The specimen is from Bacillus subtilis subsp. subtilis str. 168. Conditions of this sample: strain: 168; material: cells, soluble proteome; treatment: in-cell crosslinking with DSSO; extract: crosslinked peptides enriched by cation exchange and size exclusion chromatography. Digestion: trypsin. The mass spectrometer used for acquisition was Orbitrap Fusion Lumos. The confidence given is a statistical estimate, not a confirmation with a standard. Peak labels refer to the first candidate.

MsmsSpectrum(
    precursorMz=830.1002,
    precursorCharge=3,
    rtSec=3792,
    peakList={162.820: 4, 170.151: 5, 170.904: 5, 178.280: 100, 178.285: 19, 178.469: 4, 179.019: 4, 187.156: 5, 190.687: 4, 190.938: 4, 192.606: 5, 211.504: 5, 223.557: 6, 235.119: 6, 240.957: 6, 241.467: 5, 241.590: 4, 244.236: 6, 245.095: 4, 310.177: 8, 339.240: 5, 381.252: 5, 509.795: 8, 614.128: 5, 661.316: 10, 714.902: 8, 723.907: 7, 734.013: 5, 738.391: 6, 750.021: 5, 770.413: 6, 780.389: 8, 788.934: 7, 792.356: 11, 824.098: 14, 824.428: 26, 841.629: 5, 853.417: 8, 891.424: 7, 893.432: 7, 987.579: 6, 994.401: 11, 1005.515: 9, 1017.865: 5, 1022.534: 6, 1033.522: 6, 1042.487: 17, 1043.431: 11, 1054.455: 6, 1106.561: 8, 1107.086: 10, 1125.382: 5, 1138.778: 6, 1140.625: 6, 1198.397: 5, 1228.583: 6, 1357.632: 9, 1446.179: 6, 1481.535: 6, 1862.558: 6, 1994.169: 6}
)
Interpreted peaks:
310.177,y(2) +YK
780.389,y(7)
1042.487,y(9) +FD
1228.583,y(11) +SV
1357.632,y(12) +E
1107.086,y(20)^2
738.391,y(20)^3
509.795,b(9)^2
723.907,b(13)^2
1033.522,b(19)^2
714.902,b(13)-18^2
788.934,b(14)-17^2
824.098,parent-18^3
824.428,parent-17^3
339.240,internal-IKP
Best candidate: QFGIKPIPHIESVFDGGENIYK (confidence 90%)
Chemical formula: C116H174N28O33; Error: -0.4 ppm; Cleavages seen: 8 of 21; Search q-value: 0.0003; Protein: 5-amino-6-(5-phospho-D-ribitylamino)uracil phosphatase YwtE (ywtE, P96741); Protein positions: 146-167; Taxon: Bacillus subtilis; Observed mass: 2487.279 Da